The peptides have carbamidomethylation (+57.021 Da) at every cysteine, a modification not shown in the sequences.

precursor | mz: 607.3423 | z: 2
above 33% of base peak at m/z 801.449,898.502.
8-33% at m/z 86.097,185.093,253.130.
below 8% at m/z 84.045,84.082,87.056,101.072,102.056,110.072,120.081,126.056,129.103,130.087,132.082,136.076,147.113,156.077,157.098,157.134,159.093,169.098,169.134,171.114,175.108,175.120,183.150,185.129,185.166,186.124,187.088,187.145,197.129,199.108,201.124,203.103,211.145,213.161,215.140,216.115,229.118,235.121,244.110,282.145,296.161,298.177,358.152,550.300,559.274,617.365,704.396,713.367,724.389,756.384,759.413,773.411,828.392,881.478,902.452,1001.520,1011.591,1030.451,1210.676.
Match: TTLPPSSLLER, probability 99%
PTMs: none; Chemical formula: C53H92N14O18; Calculated monoisotopic mass: 1212.6714 Da; Share of listed intensity explained: 67%; Source protein: 2-amino-4-hydroxy-6-hydroxymethyldihydropteridine diphosphokinase (folK, A0ABY3Z321); Position in protein: 93-103; Order not shown by the fragments: S7-E10
Annotation:
  175.120 y1
  617.365 y5
  704.396 y6
  801.449 y7
  898.502 y8
  1011.591 y9
  203.103 b2
  881.478 y8-NH3
  185.093 b2-H2O
  298.177 b3-H2O
  175.108 a2
  183.150 int LP-CO
  187.145 int TL-CO
  197.129 int TL-H2O
  201.124 int SL
  211.145 int LP
  215.140 int TL
  282.145 int PPS
  84.045 imm E-H2O
  86.097 imm L/I
  102.056 imm E

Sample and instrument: organism=Streptomyces rimosus subsp. rimosus. Experimental condition: material: cells. For digestion, trypsin was used. Mass spectrometer: Q Exactive HF. Fragment m/z values are singly charged equivalents where a charge could be assigned, and as recorded otherwise.